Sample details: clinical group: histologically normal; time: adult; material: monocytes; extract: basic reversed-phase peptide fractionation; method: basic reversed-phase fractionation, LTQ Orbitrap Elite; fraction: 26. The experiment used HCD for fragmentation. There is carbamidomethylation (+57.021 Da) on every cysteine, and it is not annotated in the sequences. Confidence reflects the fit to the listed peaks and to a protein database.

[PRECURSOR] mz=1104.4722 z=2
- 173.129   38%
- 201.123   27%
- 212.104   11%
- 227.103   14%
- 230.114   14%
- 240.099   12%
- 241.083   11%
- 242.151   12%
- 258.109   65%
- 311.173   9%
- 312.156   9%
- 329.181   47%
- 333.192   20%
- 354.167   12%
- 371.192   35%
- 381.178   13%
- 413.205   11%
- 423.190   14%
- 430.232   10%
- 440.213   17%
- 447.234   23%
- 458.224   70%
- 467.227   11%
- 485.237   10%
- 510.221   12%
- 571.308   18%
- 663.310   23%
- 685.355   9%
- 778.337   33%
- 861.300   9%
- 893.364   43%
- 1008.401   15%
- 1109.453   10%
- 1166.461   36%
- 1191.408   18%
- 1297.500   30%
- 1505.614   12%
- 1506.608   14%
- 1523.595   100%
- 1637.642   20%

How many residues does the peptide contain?
Its length is 19 residues.

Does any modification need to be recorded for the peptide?
Yes, it has deamidation on N13.

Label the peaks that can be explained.
ion	m/z
y2	333.192
y3	447.234
y5	663.310
y6	778.337
y7	893.364
y10	1166.461
y11	1297.500
y13	1523.595
y14	1637.642
b2	201.123
b3	329.181
b4	458.224
b5	571.308
b6	685.355
b3-H2O	311.173
b3-NH3	312.156
b4-H2O	440.213
a2	173.129
a4	430.232
internal NP	212.104
internal PE	227.103
internal QE-CO	230.114
internal QE-H2O	240.099
internal LQ	242.151
internal QE	258.109
internal LQE	371.192
internal QELN	485.237

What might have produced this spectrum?
SLQELNPEMGTDN[Deamidated]DSENWK
Estimated probability: 99%

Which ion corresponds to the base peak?
m/z 1523.595 is due to y13, that is, the last 13 residues (PEMGTDNDSENWK), charge 1+.

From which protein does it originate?
L-lactate dehydrogenase B chain (LDHB, P07195), residues 211 to 229.